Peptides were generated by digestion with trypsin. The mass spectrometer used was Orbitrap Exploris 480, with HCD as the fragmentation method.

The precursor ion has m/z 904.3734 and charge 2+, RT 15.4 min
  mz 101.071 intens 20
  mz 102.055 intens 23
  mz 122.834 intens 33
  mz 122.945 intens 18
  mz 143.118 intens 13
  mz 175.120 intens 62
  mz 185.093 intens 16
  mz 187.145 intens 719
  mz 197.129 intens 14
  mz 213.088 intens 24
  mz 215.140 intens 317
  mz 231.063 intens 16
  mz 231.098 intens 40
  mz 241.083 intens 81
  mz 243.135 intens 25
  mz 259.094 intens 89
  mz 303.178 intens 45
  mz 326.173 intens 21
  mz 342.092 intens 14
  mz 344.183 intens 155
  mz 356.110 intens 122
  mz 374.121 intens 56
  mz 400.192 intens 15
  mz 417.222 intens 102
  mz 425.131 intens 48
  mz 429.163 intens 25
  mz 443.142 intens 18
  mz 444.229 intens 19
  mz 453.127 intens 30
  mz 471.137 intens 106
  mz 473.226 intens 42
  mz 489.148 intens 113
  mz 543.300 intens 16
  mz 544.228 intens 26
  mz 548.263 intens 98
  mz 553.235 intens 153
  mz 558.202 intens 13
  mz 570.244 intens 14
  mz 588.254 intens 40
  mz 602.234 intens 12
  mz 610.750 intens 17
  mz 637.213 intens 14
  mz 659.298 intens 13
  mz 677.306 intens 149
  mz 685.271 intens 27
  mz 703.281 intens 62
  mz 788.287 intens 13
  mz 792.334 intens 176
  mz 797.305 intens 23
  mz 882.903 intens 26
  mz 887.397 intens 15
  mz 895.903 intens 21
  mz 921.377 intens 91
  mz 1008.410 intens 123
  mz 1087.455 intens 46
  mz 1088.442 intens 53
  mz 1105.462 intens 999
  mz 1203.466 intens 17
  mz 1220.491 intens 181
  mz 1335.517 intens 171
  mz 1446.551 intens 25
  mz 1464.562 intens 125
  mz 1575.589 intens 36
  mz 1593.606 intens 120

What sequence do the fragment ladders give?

Precursor (2+) at m/z 904.3734: neutral mass 1806.732 Da.

y series, read from the C-terminus, beginning at water plus a proton (19.018):
y1 175.120: +156.102 = R
y2 303.178: +128.058 = Q
y3 417.222: +114.044 = N
y4 548.263: +131.041 = M
y5 677.306: +129.043 = E
y6 792.334: +115.028 = D
y7 921.377: +129.043 = E
y8 1008.410: +87.033 = S
y9 1105.462: +97.052 = P
y10 1220.491: +115.029 = D
y11 1335.517: +115.026 = D
y12 1464.562: +129.045 = E
y13 1593.606: +129.044 = E
The last y ion falls 214.13 short of MH+, which corresponds to a mass that would fit L/I + T

b ions: N-terminus first, starting mass one proton (1.007):
b2 215.140: +214.133 = a mass that would fit L/I + T
b3 344.183: +129.043 = E
b4 473.226: +129.043 = E
b5 588.254: +115.028 = D
b6 703.281: +115.027 = D

Sequence with mass gaps: {214.133}EEDDPSEDEMNQR.

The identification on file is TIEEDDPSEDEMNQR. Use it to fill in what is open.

214.133 Da is TI, whose residues add up to 214.132.
Peptide mass: 1806.721 Da (calculated).

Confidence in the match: 99%
Labelled peaks: {"y1": 175.120, "y2": 303.178, "y3": 417.222, "y4": 548.263, "y5": 677.306, "y6": 792.334, "y7": 921.377, "y8": 1008.410, "y9": 1105.462, "y9++": 553.235, "y10": 1220.491, "y10++": 610.750, "y11": 1335.517, "y12": 1464.562, "y13": 1593.606, "y13++": 797.305, "b2": 215.140, "b3": 344.183, "b4": 473.226, "b5": 588.254, "b6": 703.281, "y3-NH3": 400.192, "y5-H2O": 659.298, "y9-H2O": 1087.455, "y9-NH3": 1088.442, "y9-H2O++": 544.228, "y10-NH3": 1203.466, "y10-NH3++": 602.234, "y12-H2O": 1446.551, "y13-H2O": 1575.589, "b2-H2O": 197.129, "b3-H2O": 326.173, "b5-H2O": 570.244, "b6-H2O": 685.271, "a2": 187.145, "int PS": 185.093, "int DP": 213.088, "int DD": 231.063, "int EE-CO": 231.098, "int EE-H2O": 241.083, "int IE": 243.135, "int EE": 259.094, "int EED-H2O": 356.110, "int EED": 374.121, "int DPSE": 429.163, "int EEDD": 489.148, "int PSEDE": 558.202, "immonium Q": 101.071, "immonium E": 102.055}